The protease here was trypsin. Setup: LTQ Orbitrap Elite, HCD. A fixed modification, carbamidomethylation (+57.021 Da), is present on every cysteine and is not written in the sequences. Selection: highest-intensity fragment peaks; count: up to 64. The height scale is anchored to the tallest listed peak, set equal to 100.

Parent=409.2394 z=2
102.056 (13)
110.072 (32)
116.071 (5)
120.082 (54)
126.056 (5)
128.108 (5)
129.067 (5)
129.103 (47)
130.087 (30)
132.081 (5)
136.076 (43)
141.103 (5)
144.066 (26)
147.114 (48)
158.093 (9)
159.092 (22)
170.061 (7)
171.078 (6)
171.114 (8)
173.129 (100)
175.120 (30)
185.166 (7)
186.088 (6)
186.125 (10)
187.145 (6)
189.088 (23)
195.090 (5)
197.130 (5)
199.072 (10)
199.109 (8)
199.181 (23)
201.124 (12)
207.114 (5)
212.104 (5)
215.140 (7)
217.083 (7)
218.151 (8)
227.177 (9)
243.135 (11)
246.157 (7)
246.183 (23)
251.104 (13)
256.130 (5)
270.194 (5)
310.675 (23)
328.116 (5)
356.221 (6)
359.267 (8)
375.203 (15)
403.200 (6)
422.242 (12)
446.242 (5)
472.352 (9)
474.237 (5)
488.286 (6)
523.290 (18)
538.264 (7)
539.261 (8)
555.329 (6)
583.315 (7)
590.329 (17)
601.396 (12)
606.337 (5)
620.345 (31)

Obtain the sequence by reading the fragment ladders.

The 2+ precursor ion, m/z 409.2394, has neutral mass 816.464 Da.

In the y series, reading runs from the C-terminus and begins at water plus a proton (19.018):
y1 147.114: +128.096 = K
y2 246.183: +99.069 = V
y3 359.267: +113.084 = L/I
y4 472.352: +113.085 = L/I
y5 601.396: +129.044 = E
Intact peptide (MH+) less the final y ion: 216.08 = maybe D + T, or E + S; order not shown

Result: [216.08]ELLVK, incomplete where a mass is shown. Any L could be I.

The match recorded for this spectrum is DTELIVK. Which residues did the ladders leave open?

216.08: DT, 216.075 by calculation
Calculated mass 816.459 Da; observed 816.464 Da.

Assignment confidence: almost certain
Assigned peaks: 102.056 [Imm-E], 129.103 [y1-H2O], 130.087 [y1-NH3], 147.114 [y1], 189.088 [a2], 199.072 [b2-H2O], 217.083 [b2], 246.183 [y2], 328.116 [b3-H2O], 359.267 [y3], 472.352 [y4], 601.396 [y5]